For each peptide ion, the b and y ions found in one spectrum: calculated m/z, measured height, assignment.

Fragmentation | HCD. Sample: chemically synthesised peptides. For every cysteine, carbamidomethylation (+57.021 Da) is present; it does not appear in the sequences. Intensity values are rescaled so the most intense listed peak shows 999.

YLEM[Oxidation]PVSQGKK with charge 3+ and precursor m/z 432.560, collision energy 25
147.113	60 y1
274.164	70 y5^2+
275.208	20 y2
277.155	300 b2
332.229	100 y3
372.224	290 y7^2+
406.197	100 b3
445.742	280 y8^2+
460.288	70 y4
510.263	619 y9^2+
547.320	999 y5
553.233	340 b4
566.805	609 y10^2+
646.388	60 y6
650.285	70 b5
743.441	719 y7
749.354	10 b6
890.476	50 y8

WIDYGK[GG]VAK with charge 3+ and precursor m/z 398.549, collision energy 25
147.113	769 y1
218.150	999 y2
280.182	200 y4^2+
300.171	340 b2
308.692	60 y5^2+
317.218	859 y3
390.224	390 y6^2+
415.198	210 b3
447.738	210 y7^2+
504.280	280 y8^2+
559.356	629 y4
578.261	130 b4
616.378	999 y5
635.282	250 b5
779.441	370 y6
877.420	40 b6
894.468	340 y7

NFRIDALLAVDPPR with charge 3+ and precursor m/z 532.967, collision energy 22
175.119	20 y1
185.116	50 y3^2+
272.172	20 y2
292.164	110 y5^2+
327.682	90 y6^2+
359.188	40 b6^2+
369.224	999 y3
384.224	90 y7^2+
415.730	150 b7^2+
472.272	460 b8^2+
484.251	579 y4
507.790	490 b9^2+
557.324	80 b10^2+
583.320	470 y5
614.838	20 b11^2+
646.331	20 b5
654.357	559 y6
717.368	190 b6
767.441	120 y7
830.452	729 b7
943.536	290 b8
1014.573	270 b9
1228.668	20 b11

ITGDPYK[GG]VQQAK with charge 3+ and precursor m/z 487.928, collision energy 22
147.113	20 y1
215.139	180 b2
218.150	30 y2
287.171	10 y5^2+
346.208	40 y3
387.187	150 b4
408.240	50 y6^2+
445.224	30 b7^2+
474.267	130 y4
484.240	20 b5
489.772	10 y7^2+
538.298	939 y8^2+
573.336	230 y5
595.812	70 y9^2+
622.817	20 b10^2+
624.323	589 y10^2+
647.304	40 b6
674.846	999 y11^2+
815.473	70 y6
889.441	20 b7
978.537	10 y7
1075.589	20 y8

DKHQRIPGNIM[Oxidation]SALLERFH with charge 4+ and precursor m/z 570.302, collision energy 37
156.077	999 y1
230.127	30 y3^2+
244.129	80 b2
303.145	40 y2
333.178	40 b5^2+
351.190	70 y5^2+
389.720	40 b6^2+
407.732	50 y6^2+
438.246	30 b7^2+
459.246	90 y3
466.757	20 b8^2+
486.767	40 y8^2+
523.778	350 b9^2+
560.284	30 y9^2+
564.307	70 b15^3+
580.320	250 b10^2+
588.289	280 y4
653.838	100 b11^2+
665.348	90 b5
701.373	450 y5
732.872	50 b13^2+
778.432	60 b6
814.457	270 y6
885.494	60 y7
972.526	120 y8

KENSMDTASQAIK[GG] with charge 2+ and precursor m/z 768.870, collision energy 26
258.145	20 b2
261.156	999 y1
374.240	400 y2
439.190	10 b8^2+
445.277	170 y3
459.220	20 b4
546.735	30 b10^2+
573.336	40 y4
582.253	120 b11^2+
590.260	60 b5
638.796	20 b12^2+
660.367	90 y5
705.287	80 b6
731.405	50 y6
806.335	60 b7
832.452	50 y7
877.372	140 b8
947.479	50 y8
964.404	70 b9
1078.520	20 y9
1092.463	170 b10
1163.500	410 b11
1165.552	30 y10
1276.584	679 b12
1279.595	30 y11
1408.637	20 y12

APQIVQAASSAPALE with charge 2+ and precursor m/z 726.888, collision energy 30
148.060	340 y1
169.097	480 b2
261.145	619 y2
297.156	110 b3
332.182	40 y3
410.240	190 b4
429.234	999 y4
500.271	90 y5
509.308	170 b5
637.367	190 b6
708.404	240 b7
779.441	230 b8
866.473	100 b9
944.468	40 y10
1024.542	250 b11
1192.632	90 b13

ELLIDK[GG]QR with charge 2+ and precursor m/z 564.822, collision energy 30
175.119	60 y1
243.134	450 b2
303.178	90 y2
330.675	10 y4^2+
356.218	170 b3
387.217	110 y5^2+
443.759	150 y6^2+
469.302	10 b4
500.301	20 y7^2+
545.315	220 y3
584.329	10 b5
660.342	999 y4
773.426	719 y5
886.510	420 y6

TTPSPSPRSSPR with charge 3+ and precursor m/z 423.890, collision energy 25
203.103	100 b2
442.241	140 y8^2+
485.757	70 y9^2+
534.283	999 y10^2+

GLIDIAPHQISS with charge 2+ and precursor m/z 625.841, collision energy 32
106.050	60 y1
171.113	400 b2
193.082	200 y2
284.197	200 b3
399.224	480 b4
426.732	10 y8^2+
434.225	230 y4
512.308	60 b5
571.283	440 y5
583.345	30 b6
668.336	999 y6
739.373	480 y7
817.457	20 b8
852.457	190 y8
945.515	60 b9
967.484	480 y9
1058.599	50 b10
1080.568	100 y10

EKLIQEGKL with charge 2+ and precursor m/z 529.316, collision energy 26
132.102	210 y1
258.145	180 b2
260.197	60 y2
317.218	250 y3
371.229	330 b3
446.261	280 y4
463.769	250 b8^2+
464.795	180 y8^2+
484.313	140 b4
574.320	460 y5
612.372	80 b5
687.404	599 y6
741.414	110 b6
798.436	150 b7
800.488	999 y7
926.531	140 b8

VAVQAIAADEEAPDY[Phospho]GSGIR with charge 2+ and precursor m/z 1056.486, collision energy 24
175.119	40 y1
345.224	40 y3
469.277	290 b5
489.278	40 y5
582.361	340 b6
653.398	160 b7
724.435	160 b8
839.462	50 b9
921.899	60 y17^2+
944.387	999 y8
968.505	60 b10
1015.424	500 y9
1097.547	130 b11
1144.467	70 y10
1168.584	260 b12
1273.510	120 y11
1388.537	410 y12
1459.574	430 y13
1530.611	669 y14
1643.695	150 y15
1714.732	50 y16

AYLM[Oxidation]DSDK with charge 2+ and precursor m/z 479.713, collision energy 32
147.113	122 y1
235.108	378 b2
262.140	85 y2
348.192	49 b3
349.172	231 y3
362.663	110 y6^2+
444.194	37 y7^2+
464.199	329 y4
611.234	585 y5
724.318	999 y6
887.382	122 y7

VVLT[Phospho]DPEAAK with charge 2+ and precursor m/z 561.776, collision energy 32
147.113	90 y1
199.144	719 b2
218.150	60 y2
258.145	10 y5^2+
289.187	110 y3
312.228	40 b3
462.707	120 y8^2+
512.242	80 y9^2+
515.282	999 y5
608.269	30 b5
630.309	200 y6
811.323	100 y7
924.407	140 y8
1023.476	50 y9